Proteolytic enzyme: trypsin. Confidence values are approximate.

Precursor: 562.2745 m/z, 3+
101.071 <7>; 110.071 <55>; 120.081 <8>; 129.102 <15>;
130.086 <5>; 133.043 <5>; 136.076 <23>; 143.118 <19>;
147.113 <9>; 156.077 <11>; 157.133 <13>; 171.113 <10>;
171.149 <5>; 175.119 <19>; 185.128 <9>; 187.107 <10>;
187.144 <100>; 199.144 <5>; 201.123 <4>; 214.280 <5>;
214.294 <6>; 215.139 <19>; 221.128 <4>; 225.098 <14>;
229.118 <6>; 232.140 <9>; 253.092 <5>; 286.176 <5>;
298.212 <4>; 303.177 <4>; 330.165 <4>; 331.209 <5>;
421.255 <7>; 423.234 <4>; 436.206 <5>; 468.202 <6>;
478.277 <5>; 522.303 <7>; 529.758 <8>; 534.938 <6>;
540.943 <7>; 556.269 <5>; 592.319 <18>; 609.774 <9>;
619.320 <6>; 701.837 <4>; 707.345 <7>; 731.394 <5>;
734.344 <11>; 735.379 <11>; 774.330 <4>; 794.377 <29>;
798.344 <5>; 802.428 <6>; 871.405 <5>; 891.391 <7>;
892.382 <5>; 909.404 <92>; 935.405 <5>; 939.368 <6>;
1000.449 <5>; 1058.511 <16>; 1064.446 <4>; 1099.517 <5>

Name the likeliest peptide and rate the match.
HSVVVVEHDM[Oxidation]DFVR
Match confidence: 0.99
Other contenders: n/a

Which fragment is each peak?
  110.071 immonium H
  175.119 y1
  225.098 b2
  734.344 y6-CH4SO
  120.081 immonium F
  522.303 b5
  421.255 y3
  540.943 p-CH4SO+++
  619.320 y5-CH4SO
  468.202 y7++
  436.206 y7-CH4SO++
  798.344 y6
  935.405 y7
  871.405 y7-CH4SO
  1000.449 y8-CH4SO
  556.269 p-H2O+++
  1099.517 y9-CH4SO
  423.234 b4
  1064.446 y8